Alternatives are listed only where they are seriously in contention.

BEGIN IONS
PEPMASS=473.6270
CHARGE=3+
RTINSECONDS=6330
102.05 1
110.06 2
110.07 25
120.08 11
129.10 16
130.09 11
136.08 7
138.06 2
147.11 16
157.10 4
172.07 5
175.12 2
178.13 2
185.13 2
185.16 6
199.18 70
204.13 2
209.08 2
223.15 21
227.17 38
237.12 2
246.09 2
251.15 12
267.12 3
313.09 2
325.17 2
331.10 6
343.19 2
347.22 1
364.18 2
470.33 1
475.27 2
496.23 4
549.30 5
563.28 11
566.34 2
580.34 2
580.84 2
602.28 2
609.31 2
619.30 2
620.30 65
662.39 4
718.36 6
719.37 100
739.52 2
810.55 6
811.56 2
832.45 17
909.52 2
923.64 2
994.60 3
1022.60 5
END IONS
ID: HIMNIAIRPILK
Chance of being right: 99%
Could also be: n/a
PTMs: none
Precursor error: +0.0 ppm
Explained intensity: 24%
Observed mass: 1417.859 Da
Stretches of unproven order: H1-I2, M3-N4, I7-R8, P9-I10
Interpreted peaks:
y1+: 147.11
y4+: 470.33
y6+: 739.52
y7+: 810.55
y8+: 923.64
b2+: 251.15
b4+: 496.23
b5+: 609.31
b8++: 475.27
b10++: 580.34
y1-H2O+: 129.10
y1-NH3+: 130.09
b3-H2O+: 364.18
a2+: 223.15
H immonium: 110.07
b10++ M+1: 580.84

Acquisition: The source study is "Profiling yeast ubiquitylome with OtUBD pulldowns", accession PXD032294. The sample comes from Saccharomyces cerevisiae. The protease here was trypsin. Instrument = Q Exactive.